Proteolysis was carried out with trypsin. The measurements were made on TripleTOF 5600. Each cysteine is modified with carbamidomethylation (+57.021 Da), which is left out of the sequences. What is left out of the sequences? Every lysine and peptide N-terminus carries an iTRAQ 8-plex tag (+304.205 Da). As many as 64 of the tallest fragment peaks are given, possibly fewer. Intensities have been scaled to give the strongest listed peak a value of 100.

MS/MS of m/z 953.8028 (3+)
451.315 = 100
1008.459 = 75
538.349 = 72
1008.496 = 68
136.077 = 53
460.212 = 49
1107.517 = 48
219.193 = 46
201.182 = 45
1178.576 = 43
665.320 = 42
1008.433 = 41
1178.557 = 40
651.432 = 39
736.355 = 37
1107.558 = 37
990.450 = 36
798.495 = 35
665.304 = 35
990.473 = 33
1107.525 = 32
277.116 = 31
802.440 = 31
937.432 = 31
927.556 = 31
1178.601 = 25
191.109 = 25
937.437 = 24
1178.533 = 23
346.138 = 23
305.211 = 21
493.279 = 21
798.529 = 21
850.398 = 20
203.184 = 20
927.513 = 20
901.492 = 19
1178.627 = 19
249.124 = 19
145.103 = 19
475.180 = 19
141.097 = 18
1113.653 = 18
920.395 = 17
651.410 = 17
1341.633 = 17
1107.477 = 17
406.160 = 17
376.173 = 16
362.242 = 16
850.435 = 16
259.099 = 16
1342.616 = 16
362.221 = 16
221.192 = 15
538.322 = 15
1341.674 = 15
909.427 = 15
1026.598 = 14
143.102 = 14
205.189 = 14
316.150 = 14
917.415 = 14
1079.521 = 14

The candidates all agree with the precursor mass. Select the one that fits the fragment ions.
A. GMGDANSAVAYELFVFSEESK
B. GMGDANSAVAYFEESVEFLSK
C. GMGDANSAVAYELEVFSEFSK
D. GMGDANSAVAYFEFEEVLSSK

B, GMGDANSAVAYFEESVEFLSK. Compare the matched b and y ions: 11 for A, 16 for B, 12 for C and 11 for D.

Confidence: firm
Peaks accounted for:
136.077 → imm(Y)
305.211 → cleaved tag
316.150 → internal-ESV
406.160 → internal-FEE
451.315 → y1
493.279 → b2
538.349 → y2
651.432 → y3
665.320 → b4
736.355 → b5
798.495 → y4
850.398 → b6
920.395 → b7-NH3
927.556 → y5
937.437 → b7
990.473 → b8-H2O
1008.459 → b8
1026.598 → y6
1107.525 → b9
1113.653 → y7
1178.576 → b10
1341.633 → b11